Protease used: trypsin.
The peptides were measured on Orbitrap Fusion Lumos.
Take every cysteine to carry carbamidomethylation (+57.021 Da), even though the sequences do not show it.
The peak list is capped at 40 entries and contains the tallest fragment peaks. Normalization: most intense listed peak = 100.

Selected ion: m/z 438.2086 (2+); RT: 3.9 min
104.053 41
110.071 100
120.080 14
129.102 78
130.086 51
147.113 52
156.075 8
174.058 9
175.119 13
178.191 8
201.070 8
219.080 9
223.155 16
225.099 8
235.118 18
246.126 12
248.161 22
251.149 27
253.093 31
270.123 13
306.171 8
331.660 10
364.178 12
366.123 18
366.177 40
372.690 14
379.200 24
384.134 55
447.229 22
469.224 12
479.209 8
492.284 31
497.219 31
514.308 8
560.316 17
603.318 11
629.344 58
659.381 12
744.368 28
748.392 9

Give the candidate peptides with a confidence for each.
MDHLMTK, very strong

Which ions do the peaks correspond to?
147.113 [y1], 248.161 [y2], 379.200 [y3], 492.284 [y4], 629.344 [y5], 744.368 [y6], 372.690 [y6^2], 384.134 [b3], 497.219 [b4], 129.102 [y1-H2O], 130.086 [y1-NH3], 306.171 [y5-H2O^2], 364.178 [y6-NH3^2], 366.123 [b3-H2O], 479.209 [b4-H2O], 219.080 [a2], 469.224 [a4], 223.155 [internal HL-CO], 225.099 [internal DH-CO], 251.149 [internal HL], 253.093 [internal DH], 366.177 [internal DHL], 104.053 [immonium M], 110.071 [immonium H]

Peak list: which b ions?
b3 and b4.

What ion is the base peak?
m/z 110.071 corresponds to immonium H, i.e. the immonium ion of histidine.

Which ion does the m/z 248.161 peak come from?
At m/z 248.161 the ion is y2, which denotes the last 2 residues (TK), charge 1+.

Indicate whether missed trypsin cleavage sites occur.
There are none.